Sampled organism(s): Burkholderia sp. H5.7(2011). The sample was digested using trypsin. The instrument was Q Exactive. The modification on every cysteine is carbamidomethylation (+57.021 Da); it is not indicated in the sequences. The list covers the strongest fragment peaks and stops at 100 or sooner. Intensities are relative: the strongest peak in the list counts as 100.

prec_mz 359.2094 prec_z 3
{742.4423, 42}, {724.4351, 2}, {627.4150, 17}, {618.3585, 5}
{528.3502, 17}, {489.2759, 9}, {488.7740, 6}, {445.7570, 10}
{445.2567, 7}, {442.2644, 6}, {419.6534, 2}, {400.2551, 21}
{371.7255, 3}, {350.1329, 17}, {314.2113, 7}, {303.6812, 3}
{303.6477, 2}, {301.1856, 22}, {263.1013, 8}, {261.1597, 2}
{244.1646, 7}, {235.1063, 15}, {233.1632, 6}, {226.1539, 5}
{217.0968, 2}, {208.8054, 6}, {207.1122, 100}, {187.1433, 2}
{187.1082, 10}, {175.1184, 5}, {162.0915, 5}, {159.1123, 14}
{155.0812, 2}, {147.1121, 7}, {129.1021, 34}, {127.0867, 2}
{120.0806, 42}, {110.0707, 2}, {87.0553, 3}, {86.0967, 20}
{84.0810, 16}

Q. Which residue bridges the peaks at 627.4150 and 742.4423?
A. Gap: 115.0273 | Match: aspartate (D) | Residue mass: 115.0269

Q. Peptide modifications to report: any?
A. No, nothing to report.

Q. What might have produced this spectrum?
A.
1. VSFDVKVGPK, 99%

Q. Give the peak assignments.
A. 84.0810 K-NH3 immonium, 120.0806 F immonium, 127.0867 GP-CO internal, 129.1021 y1-H2O, 147.1121 y1, 155.0812 GP internal, 159.1123 a2, 187.1082 b2, 207.1122 SF-CO internal, 217.0968 SF-H2O internal, 226.1539 y2-H2O, 235.1063 SF internal, 244.1646 y2, 263.1013 FD internal, 301.1856 y3, 314.2113 y6^2, 350.1329 SFD internal, 371.7255 y7^2, 400.2551 y4, 442.2644 DVKV internal, 445.2567 y8^2, 488.7740 y9^2, 528.3502 y5, 627.4150 y6, 724.4351 y7-H2O, 742.4423 y7

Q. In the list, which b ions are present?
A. b2.

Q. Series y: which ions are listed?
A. y1, y2, y3, y4, y5, y6, y7, y8 and y9.

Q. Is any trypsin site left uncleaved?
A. The peptide has 1, after K6.

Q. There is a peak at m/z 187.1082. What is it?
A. For m/z 187.1082, the assignment is b2: the first 2 residues (VS), charge 1+.